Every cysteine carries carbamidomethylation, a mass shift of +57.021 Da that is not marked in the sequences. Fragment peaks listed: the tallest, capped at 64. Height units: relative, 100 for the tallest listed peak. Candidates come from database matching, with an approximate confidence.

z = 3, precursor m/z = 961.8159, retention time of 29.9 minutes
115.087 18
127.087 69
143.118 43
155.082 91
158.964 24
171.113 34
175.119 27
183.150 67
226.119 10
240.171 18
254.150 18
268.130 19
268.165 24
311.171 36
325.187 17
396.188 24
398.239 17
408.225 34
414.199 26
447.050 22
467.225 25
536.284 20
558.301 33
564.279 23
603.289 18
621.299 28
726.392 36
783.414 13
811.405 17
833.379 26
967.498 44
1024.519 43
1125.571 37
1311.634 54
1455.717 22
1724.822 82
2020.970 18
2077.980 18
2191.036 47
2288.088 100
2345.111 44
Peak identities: y1 +R 175.119, y6 558.301, y8 +PA 726.392, y9 +G 783.414, y11 +PS 967.498, y12 +G 1024.519, y13 +T 1125.571, y15 +GE 1311.634, y19 1724.822, y23 2020.970, y24 +G 2077.980, y25 +P[Oxidation] 2191.036, y26 +P 2288.088, y27 +G 2345.111, b2 +GL 171.113, b3-H2O 254.150, b4-H2O 311.171, b5-H2O 408.225, a2 143.118, internal-GP-CO 127.087, internal-GP 155.082, internal-GPA 226.119, internal-GPP[Oxidation] 268.130, internal-GPI 268.165, internal-GPIG 325.187, internal-P[Oxidation]GPAG 396.188, internal-P[Oxidation]GDK 414.199, internal-P[Oxidation]GPAGA 467.225
Best match: GLTGPIGPP[Oxidation]GPAGAP[Oxidation]GDKGETGPSGPAGPTGAR
Confidence: 0.35

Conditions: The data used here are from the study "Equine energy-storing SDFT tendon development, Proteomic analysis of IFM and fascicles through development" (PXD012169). Derived from Equus caballus. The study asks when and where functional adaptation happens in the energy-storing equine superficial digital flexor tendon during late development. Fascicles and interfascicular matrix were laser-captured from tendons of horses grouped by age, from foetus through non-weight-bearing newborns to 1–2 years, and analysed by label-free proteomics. Experimental condition: material: superficial digital flexor tendon fascicles; time: 1-2 years. Digested with trypsin. Which instrument? Q Exactive.